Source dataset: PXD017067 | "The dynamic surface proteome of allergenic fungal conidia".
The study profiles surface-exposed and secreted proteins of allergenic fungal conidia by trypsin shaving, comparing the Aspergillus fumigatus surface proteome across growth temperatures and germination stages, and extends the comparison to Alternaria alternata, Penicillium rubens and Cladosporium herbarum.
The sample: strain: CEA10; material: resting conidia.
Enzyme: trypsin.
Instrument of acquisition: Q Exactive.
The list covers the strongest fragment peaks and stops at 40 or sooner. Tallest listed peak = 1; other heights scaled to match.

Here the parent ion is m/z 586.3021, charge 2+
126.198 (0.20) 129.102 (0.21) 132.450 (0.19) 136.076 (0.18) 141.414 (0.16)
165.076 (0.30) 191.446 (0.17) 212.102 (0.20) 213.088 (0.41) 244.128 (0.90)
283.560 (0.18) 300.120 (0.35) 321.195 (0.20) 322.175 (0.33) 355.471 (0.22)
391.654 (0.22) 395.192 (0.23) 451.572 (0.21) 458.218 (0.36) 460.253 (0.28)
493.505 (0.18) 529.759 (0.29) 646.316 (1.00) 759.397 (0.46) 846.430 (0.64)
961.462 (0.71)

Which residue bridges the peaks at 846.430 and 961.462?
Spacing 115.032 -> aspartate (D), residue mass 115.027.

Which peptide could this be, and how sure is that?
1) LPDSLGETPSR (prob. 99%)

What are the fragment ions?
PD internal at 213.088, PDS internal at 300.120, b4-H2O at 395.192, y4 at 460.253, y10²⁺ at 529.759, y6 at 646.316, y7 at 759.397, y8 at 846.430, y9 at 961.462